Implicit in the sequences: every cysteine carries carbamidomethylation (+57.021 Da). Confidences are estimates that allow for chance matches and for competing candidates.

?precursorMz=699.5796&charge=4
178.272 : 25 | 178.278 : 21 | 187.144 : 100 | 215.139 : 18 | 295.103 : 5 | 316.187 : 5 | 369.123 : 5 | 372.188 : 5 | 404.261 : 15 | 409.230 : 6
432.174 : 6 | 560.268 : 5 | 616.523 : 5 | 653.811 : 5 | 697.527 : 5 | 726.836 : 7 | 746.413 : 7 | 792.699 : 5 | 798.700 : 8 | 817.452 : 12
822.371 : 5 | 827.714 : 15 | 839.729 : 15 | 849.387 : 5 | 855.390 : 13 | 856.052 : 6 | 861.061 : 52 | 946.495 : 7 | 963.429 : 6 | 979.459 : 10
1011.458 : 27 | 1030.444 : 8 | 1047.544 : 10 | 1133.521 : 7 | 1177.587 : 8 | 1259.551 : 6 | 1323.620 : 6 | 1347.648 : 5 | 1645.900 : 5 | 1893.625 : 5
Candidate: TITSQDKPSGNDVEM[Oxidation]ETEANLDTRK
Confidence: probable
Mods: oxidation on M15; Molecular formula: C112H187N33O48S; Theoretical neutral mass: 2794.2927 Da; Intensity explained: 60%; Cleavages seen: 10 of 24; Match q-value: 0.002; Measured neutral mass: 2794.289 Da; Order taken from the database: T1-I2, S4-K7, P8-V13, M15-E16, N20-D22, T23-K25
Peak labels:
ion	m/z
a2	187.144
b2	215.139
b3	316.187
int(QDK)	372.188
y3	404.261
y7²⁺	409.230
int(TSQD)	432.174
y12²⁺	726.836
y6	746.413
y7	817.452
y23³⁺	861.061
y8	946.495
y18-CH4SO²⁺	979.459
y18²⁺	1011.458
y9	1047.544
y11	1323.620

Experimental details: Protease: trypsin. The measurements were made on Orbitrap Fusion Lumos.